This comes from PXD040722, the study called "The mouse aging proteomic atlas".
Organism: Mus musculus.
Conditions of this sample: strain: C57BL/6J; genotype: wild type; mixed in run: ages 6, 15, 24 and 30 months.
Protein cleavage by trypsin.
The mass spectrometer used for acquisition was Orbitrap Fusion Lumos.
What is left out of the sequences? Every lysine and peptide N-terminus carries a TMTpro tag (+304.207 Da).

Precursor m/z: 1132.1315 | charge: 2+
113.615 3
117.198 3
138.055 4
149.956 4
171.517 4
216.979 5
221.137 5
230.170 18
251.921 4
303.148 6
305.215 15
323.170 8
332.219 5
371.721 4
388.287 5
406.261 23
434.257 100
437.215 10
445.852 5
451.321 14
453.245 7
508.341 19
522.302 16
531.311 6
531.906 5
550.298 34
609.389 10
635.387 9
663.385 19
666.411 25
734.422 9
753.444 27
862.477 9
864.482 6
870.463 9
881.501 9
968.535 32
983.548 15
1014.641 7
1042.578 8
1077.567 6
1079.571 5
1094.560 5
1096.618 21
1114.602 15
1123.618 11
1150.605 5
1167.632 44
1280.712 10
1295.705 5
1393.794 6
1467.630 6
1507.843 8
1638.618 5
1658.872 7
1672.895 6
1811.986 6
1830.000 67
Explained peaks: 451.321 (y1 +K); 508.341 (y2 +G); 609.389 (y3 +T); 666.411 (y4 +G); 753.444 (y5 +S); 881.501 (y6 +Q); 968.535 (y7 +S); 1167.632 (y9 +AQ); 1280.712 (y10 +I); 1393.794 (y11 +L); 1507.843 (y12 +N); 1830.000 (y15 +PPQ); 434.257 (b1 +E); 531.311 (b2 +P); 870.463 (b5 +PQN); 983.548 (b6 +L); 864.482 (y6-17); 1079.571 (y8-17); 1150.605 (y9-17); 1811.986 (y15-18); 406.261 (a1); 1123.618 (prec-17^2); 323.170 (int PPQ); 437.215 (int PPQN); 453.245 (int PQNL); 550.298 (int PPQNL); 663.385 (int PPQNLI); 305.215 (whole tag)
Peptide: EPPQNLIAQSQSGTGK, probability 99%
PTMs: only the fixed ones
Monoisotopic mass: 2262.2465 Da
Cleavages seen: 13 of 15
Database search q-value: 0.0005